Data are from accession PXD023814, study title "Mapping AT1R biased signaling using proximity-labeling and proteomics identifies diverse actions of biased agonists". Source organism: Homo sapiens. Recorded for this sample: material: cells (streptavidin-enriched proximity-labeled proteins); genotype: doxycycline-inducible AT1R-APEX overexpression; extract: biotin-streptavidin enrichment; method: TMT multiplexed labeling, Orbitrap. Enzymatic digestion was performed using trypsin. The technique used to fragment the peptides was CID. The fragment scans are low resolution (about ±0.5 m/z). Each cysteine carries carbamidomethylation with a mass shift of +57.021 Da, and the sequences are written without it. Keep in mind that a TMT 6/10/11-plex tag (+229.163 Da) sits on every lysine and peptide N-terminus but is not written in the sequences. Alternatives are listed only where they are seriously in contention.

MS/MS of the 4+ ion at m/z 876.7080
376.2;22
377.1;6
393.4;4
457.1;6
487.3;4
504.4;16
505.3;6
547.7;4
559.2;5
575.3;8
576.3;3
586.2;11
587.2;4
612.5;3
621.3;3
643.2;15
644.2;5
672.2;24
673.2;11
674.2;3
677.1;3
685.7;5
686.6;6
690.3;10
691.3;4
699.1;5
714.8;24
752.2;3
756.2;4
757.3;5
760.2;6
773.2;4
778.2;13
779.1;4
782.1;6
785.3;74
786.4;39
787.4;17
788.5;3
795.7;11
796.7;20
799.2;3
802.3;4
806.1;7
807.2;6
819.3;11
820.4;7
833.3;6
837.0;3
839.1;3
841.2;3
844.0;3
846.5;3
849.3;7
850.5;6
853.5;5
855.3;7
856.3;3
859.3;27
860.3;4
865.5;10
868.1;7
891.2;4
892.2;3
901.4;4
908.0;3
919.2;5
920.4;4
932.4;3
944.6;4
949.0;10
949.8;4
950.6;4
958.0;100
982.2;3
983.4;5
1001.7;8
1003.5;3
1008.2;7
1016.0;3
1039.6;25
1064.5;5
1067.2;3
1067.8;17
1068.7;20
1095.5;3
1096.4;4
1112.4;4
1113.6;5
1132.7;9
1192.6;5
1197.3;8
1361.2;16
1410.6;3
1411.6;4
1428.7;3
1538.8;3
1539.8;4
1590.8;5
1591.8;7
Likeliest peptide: NTNILPTEEEGYPLLSAEIEEIEDAQK - very strong, 99%
Mods: only the fixed ones; Formula: C148[13C]8H249N33[15N]2O55; Theoretical neutral mass: 3502.7972 Da; Precursor error: +1.6 ppm; Intensity explained: 34%; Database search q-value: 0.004; Residues whose order the peaks leave open: N1-N3, P6-T7, G11-E21
Assignments: 376.2 -> y1, 377.1 -> y1 isotope, 504.4 -> y2, 505.3 -> y2 isotope, 559.2 -> b3, 575.3 -> y3, 576.3 -> y3 isotope, 672.2 -> b4, 673.2 -> b4 isotope, 690.3 -> y4, 691.3 -> y4 isotope, 785.3 -> b5, 786.4 -> b5 isotope, 795.7 -> y12²⁺ or b12²⁺, 819.3 -> y5, 820.4 -> y5 isotope, 865.5 -> b6-NH3, 932.4 -> y6, 983.4 -> b7, 1067.8 -> y17²⁺, 1095.5 -> b8-NH3, 1112.4 -> b8, 1410.6 -> b11-NH3